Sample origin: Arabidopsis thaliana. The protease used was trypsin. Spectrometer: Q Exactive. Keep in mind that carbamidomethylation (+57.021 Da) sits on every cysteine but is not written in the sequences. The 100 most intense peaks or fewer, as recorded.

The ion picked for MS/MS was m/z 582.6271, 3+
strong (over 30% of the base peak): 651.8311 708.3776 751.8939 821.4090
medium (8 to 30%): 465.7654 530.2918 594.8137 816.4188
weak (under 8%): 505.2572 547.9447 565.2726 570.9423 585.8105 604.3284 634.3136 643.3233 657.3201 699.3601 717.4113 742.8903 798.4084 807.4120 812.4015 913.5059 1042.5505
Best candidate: NESINEEGRLVLGCR
Conf.: 99%
Chemical formula: C70H120N24O26S | Monoisotopic mass: 1744.8526 Da | Precursor mass error: +3.9 ppm | Bonds covered: 9 of 14 | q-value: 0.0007 | Precursor neutral mass: 1744.859 Da | Order not shown by the fragments: E7-R9, L12-R15
Assigned peaks: y13^2+ (751.8939) | y11^2+ (651.8311) | y12^2+ (708.3776) | y14^2+ (816.4188) | y10^2+ (594.8137) | y9^2+ (530.2918) | y11-NH3^2+ (643.3233) | y13-H2O^2+ (742.8903) | y4 (505.2572) | y14-H2O^2+ (807.4120) | y9-NH3 (1042.5505) | y8-NH3 (913.5059) | y10-H2O^2+ (585.8105) | y6 (717.4113) | y5 (604.3284)